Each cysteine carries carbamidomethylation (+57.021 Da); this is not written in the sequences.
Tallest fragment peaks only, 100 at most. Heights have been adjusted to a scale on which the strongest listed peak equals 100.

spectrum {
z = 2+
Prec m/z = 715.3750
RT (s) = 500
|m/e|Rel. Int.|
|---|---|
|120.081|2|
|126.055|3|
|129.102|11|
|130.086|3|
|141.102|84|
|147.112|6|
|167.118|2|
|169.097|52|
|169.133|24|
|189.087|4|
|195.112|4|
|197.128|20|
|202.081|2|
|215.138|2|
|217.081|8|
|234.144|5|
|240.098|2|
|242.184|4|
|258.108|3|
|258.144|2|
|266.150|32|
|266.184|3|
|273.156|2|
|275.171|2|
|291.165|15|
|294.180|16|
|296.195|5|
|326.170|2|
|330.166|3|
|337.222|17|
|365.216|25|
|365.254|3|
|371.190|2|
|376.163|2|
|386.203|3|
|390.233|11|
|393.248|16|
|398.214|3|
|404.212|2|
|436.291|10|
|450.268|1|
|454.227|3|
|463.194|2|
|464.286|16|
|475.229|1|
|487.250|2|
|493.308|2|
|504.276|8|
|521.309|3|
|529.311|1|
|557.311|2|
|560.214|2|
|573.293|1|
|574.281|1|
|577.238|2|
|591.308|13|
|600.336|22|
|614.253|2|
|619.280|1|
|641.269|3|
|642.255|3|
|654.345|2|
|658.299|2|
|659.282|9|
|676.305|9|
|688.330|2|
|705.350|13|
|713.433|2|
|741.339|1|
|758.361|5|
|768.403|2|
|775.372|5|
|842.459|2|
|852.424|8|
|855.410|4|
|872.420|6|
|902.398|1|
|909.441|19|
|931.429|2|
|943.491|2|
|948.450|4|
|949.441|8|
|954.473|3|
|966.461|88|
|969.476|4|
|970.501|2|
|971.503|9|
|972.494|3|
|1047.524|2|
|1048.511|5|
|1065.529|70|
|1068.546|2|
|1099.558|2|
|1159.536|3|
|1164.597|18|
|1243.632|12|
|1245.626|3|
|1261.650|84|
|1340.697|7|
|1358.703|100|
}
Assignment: APPVVGGFNSNVGSK
Estimated probability: 99%
PTMs: none; Molecular formula: C63H100N18O20; Matched intensity: 83%; Bond coverage: 14 of 14; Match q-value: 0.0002; Neutral mass: 1428.735 Da; Residues the ladder does not order: none
Peak labels: 1358.70 = y14, 966.46 = y10, 1261.65 = y13, 141.10 = a2, 1065.53 = y11, 169.10 = b2, 266.15 = b3, 365.22 = b4, 169.13 = int. PV-CO, 197.13 = int. PV, 909.44 = y9, 1164.60 = y12, 337.22 = a4, 393.25 = int. PPVV, 294.18 = int. PPV, 464.29 = b5, 291.17 = y3, 591.31 = y6, 705.35 = y7, 1243.63 = y13-H2O, 390.23 = y4, 129.10 = y1-H2O, 436.29 = a5, 852.42 = y8, 949.44 = y10-NH3, 504.28 = y5, 1340.70 = y14-H2O, 147.11 = y1, 296.20 = int. PVV, 234.14 = y2, 1048.51 = y11-NH3, 195.11 = int. PP, 948.45 = y10-H2O, 130.09 = y1-NH3, 521.31 = b6, 487.25 = y5-NH3, 688.33 = y7-NH3, 1047.52 = y11-H2O, 463.19 = int. FNSN, 120.08 = imm(F), 557.31 = int. PVVGGF, 202.08 = int. NS, 167.12 = int. PP-CO, 273.16 = y3-H2O, 376.16 = int. GGFN, 450.27 = int. PPVVG, 573.29 = y6-H2O, 574.28 = y6-NH3

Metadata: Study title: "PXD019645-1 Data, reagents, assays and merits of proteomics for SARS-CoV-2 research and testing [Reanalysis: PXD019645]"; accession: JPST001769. Enzyme used for proteolysis: trypsin. Measured on Orbitrap Fusion Lumos.